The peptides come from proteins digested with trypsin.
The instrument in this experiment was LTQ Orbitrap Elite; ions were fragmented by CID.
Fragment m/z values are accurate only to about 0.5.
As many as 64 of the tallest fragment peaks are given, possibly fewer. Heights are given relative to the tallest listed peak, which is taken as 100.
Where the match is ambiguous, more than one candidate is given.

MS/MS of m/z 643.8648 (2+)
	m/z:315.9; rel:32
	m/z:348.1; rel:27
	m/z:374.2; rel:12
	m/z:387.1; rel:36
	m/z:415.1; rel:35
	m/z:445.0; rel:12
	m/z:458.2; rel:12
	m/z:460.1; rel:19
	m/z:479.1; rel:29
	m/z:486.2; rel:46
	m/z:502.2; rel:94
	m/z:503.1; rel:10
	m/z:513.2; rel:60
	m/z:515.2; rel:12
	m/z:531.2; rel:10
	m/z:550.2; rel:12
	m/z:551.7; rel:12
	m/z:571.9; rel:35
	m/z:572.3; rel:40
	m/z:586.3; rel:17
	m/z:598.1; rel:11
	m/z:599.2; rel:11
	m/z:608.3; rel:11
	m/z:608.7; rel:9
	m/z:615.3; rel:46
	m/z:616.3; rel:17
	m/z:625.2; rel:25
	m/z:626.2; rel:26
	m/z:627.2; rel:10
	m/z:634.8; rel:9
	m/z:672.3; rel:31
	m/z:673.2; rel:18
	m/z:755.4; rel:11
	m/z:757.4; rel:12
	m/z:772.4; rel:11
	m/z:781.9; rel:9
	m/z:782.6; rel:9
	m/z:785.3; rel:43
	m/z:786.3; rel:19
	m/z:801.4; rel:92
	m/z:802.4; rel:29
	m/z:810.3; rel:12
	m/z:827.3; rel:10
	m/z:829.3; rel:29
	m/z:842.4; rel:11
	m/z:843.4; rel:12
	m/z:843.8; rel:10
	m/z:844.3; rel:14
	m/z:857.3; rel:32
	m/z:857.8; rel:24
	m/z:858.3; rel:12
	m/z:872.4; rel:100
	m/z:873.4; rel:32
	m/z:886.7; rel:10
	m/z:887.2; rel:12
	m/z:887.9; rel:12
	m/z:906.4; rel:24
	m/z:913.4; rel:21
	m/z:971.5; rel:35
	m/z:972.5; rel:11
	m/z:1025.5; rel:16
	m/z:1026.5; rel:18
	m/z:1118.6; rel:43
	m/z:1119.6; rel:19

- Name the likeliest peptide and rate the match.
  PAFVAWLGAINK (confidence 0.99)

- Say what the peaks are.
  - b3, 315.9
- y3, 374.2
- b4, 415.1
- a5, 458.2
- b5, 486.2
- y5, 502.2
- y5+i, 503.1
- y6, 615.3
- y6+i, 616.3
- precursor-H2O^2, 634.8
- b6, 672.3
- b6+i, 673.2
- a7, 757.4
- b7, 785.3
- b7+i, 786.3
- y7, 801.4
- y7+i, 802.4
- b8, 842.4
- y8, 872.4
- y8+i, 873.4
- b9, 913.4
- y9, 971.5
- y9+i, 972.5
- b10, 1026.5
- y10, 1118.6
- y10+i, 1119.6

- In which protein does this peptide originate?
  Methyl-accepting chemotaxis protein (GGE16_006040, A0AAE2MQB4, Rhizobium leguminosarum), residues 160 to 171; the same sequence is also encoded elsewhere (other genes: 17).